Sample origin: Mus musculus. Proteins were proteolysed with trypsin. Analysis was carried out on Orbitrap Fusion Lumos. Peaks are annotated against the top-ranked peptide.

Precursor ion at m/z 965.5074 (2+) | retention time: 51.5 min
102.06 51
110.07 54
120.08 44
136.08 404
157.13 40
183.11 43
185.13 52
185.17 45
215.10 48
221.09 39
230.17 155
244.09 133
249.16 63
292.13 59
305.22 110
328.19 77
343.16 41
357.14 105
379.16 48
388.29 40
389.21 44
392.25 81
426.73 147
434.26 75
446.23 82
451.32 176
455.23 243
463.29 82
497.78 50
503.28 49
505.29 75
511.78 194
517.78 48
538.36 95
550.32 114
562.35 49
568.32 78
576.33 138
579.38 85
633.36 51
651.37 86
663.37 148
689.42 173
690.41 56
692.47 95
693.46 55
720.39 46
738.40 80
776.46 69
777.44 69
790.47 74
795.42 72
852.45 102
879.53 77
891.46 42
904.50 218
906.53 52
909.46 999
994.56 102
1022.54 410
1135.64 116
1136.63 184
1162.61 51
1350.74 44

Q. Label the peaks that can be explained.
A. 392.25 is b1+ +[+304.2071]-S | 463.29 is b2+ +A | 550.32 is b3+ +S | 651.37 is b4+ +T | 738.40 is b5+ +S | 795.42 is b6+ +G | 852.45 is b7+ +G | 909.46 is b8+ +G | 1022.54 is b9+ +I | 1135.64 is b10+ +L | 633.36 is b4-H2O+ | 720.39 is b5-H2O+ | 891.46 is b8-H2O+ | 994.56 is a9+ | 244.09 is int. DAG | 292.13 is int. AGY | 328.19 is int. LVD | 343.16 is int. VDAG | 136.08 is immonium Y | 305.22 is cleaved tag

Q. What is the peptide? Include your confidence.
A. [+304.2071]-SASTSGGGILVDAGYLAS
Confidence: very likely, 90%
Could also be: none
Likely co-fragmented peptide: [+304.2071]-EAALTNEEVGADLEQVEVLQK[+304.2071] [z=3] - 451.32 is y1+ | 505.29 is b2+ | 576.33 is b3+ | 579.38 is y2+ | 689.42 is b4+ | 692.47 is y3+ | 790.47 is b5+